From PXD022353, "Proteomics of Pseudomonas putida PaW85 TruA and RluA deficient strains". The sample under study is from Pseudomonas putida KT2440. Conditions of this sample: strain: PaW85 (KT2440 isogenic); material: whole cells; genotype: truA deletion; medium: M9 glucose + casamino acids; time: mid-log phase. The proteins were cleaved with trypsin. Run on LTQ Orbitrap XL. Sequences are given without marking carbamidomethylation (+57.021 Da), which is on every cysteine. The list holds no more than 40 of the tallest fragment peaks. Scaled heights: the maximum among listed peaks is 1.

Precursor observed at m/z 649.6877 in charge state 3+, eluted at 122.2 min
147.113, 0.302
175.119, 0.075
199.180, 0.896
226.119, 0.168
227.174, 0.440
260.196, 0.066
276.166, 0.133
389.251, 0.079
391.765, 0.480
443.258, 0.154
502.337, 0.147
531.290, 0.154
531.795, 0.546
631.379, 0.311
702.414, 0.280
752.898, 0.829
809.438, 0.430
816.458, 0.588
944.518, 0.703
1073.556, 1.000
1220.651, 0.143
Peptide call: SNKLANVCYDIRGPVLK (0.90)
Modified residues: only the fixed ones | Formula: C85H143N25O25S | Share of listed intensity explained: 30% | Backbone bonds with an ion: 6 of 16 | Protein match: Glutamate-pyruvate aminotransferase AlaA (alaA, Q88LQ7)
Peak assignments: 147.113 y1, 260.196 y2, 391.765 y7²⁺, 1220.651 y10, 752.898 y13²⁺, 809.438 y14²⁺, 443.258 b4
Looks chimeric with: LLEQNAELLTR (2+), giving 175.119 y1, 227.174 b2, 276.166 y2, 389.251 y3, 502.337 y4, 631.379 y5, 702.414 y6, 816.458 y7, 944.518 y8, 1073.556 y9